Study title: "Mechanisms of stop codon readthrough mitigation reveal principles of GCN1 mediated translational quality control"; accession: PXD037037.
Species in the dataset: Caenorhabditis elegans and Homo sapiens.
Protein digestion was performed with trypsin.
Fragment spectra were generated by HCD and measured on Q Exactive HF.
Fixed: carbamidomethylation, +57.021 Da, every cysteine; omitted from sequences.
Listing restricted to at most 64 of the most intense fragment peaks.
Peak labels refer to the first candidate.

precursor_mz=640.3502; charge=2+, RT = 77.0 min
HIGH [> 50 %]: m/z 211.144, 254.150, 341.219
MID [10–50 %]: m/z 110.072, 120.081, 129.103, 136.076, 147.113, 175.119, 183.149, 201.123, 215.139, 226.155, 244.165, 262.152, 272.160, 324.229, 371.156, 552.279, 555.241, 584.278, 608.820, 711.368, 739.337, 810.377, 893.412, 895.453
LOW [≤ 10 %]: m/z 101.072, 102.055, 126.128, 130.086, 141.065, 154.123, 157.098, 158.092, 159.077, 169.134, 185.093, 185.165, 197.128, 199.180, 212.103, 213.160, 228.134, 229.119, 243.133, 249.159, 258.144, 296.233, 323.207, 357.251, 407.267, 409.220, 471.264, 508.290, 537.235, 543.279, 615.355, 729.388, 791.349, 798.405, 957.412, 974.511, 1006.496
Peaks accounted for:
* 147.113 = y1 +K
* 244.165 = y2 +P
* 341.219 = y3 +P
* 543.279 = y5 +SD
* 711.368 = y7 +PA
* 798.405 = y8 +S
* 895.453 = y9 +P
* 159.077 = b2 +GT
* 272.160 = b3 +I
* 129.103 = y1-H2O
* 130.086 = y1-NH3
* 226.155 = y2-H2O
* 323.207 = y3-H2O
* 141.065 = b2-H2O
* 254.150 = b3-H2O
* 324.229 = internal-IIP
* 371.156 = internal-PASD
* 555.241 = internal-PSPASD
Possible identities:
1) GTIIPSPASDPPK 99%
PTMs: none | Elemental formula: C57H94N14O19 | Calculated mass: 1278.6820 Da | Explained intensity: 46% | Bond coverage: 9 of 12 | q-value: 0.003 | Observed mass: 1278.686 Da | Termini: one end was not made by the enzyme | Stretches of unproven order: G1-T2, P7-A8, S9-D10